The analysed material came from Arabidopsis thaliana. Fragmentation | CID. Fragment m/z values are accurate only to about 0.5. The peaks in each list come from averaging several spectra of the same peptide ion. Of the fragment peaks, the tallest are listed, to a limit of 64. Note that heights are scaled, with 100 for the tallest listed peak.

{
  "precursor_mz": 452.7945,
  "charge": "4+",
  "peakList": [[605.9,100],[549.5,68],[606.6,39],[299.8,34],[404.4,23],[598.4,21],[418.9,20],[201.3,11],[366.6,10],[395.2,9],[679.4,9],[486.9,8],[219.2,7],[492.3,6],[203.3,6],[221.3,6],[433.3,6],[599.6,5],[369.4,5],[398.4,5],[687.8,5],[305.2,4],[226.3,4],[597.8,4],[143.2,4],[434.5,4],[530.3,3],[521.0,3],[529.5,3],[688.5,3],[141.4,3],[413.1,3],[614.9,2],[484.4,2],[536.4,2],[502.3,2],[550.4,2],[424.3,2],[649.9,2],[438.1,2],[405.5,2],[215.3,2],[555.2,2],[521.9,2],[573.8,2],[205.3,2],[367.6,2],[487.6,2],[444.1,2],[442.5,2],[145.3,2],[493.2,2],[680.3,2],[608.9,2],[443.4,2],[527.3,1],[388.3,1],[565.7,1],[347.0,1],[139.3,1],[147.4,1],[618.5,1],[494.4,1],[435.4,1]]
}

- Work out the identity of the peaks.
  299.8,y2^2
418.9,b2^2
433.3,y1-H2O
486.9,y6^2
521.0,b4^2
536.4,y7^2
549.5,b5^2
598.4,y2
599.6,y2 13C
605.9,b6^2
679.4,b7^2

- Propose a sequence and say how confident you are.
  - [+304.2054]-K[+304.2054]VFGGLFK[+304.2054]: confident

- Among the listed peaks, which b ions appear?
  b2, b4, b5, b6 and b7.

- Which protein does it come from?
  Protein PLASTID TRANSCRIPTIONALLY ACTIVE 16, chloroplastic (PTAC16, Q9STF2), residues 494 to 501.